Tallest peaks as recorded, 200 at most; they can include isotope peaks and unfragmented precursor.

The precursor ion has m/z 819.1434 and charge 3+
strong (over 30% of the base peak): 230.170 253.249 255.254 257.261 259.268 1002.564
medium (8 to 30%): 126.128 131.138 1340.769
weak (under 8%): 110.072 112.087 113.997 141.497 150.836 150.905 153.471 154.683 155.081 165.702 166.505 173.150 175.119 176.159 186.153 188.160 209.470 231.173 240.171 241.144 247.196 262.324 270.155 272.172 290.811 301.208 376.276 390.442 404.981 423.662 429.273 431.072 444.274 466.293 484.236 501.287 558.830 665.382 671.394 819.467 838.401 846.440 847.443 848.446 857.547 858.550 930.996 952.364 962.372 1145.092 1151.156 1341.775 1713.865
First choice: [+229.1629]-K[+229.1629]GENDLPGLTDVEK[+229.1629]PR
Conf.: 0.90
Mods: a TMT 6/10/11-plex tag on the N-terminus, a TMT 6/10/11-plex tag on K1 and a TMT 6/10/11-plex tag on K14
Molecular formula: C99[13C]12H186N25[15N]3O33
Monoisotopic mass: 2454.4051 Da
Error: +1.3 ppm
Bonds covered: 6 of 15
Measured neutral mass: 2454.408 Da
Order not fixed by the main ion series: K1-N4, P7-D11, V12-K14
Interpreted peaks:
175.119  y1 +R
272.172  y2 +P
857.547  y5 +VEK[+229.1629]
429.273  y5²⁺
1340.769  y10
444.274  b4²⁺
1002.564  b5 +D
112.087  immonium R-NH3
230.170  cleaved tag
126.128  reporter ion
131.138  reporter ion
231.173  cleaved tag isotope
858.550  y5 isotope
1341.775  y10 isotope

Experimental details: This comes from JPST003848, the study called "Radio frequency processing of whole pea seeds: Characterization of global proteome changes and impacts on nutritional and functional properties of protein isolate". Sample source (organism): Lathyrus oleraceus subsp. oleraceus. The sample: material: seed protein isolate. enzyme=trypsin. The data come from Q Exactive.